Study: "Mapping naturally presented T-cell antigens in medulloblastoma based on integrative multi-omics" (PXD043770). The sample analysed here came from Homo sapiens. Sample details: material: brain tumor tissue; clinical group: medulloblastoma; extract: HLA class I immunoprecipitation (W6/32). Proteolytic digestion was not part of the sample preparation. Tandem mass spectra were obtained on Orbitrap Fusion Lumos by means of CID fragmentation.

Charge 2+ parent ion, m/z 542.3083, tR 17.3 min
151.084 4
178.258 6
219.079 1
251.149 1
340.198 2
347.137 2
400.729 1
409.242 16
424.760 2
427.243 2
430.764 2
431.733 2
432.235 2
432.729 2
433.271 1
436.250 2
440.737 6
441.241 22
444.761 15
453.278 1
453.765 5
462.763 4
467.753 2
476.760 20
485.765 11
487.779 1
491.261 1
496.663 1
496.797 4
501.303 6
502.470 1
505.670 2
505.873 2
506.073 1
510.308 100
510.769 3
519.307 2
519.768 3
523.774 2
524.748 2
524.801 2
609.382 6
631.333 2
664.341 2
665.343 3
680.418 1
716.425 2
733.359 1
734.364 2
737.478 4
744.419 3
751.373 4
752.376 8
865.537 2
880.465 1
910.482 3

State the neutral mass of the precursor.
The calculation (m/z − 1.00728) × 2 returns 1082.602 Da.

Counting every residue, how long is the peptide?
9 residues long.

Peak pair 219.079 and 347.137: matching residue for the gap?
Taking the difference yields 128.058, in agreement with glutamine (Q), residue mass 128.059.

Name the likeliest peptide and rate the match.
1. M[Oxidation]AQKRIHAL [near certain, 99%]

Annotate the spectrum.
b2 (219.08), y3 (340.20), b3 (347.14), y7-NH3^2 (424.76), b7-H2O^2 (432.24), b7-NH3^2 (432.73), y7^2 (433.27), b7^2 (441.24), y4 (453.28), b8-H2O^2 (467.75), b8^2 (476.76), p-CH4SO^2 (510.31), y5 (609.38), b5 (631.33), b6-CH4SO (680.42), a6 (716.43), y6 (737.48), b6 (744.42), y7 (865.54)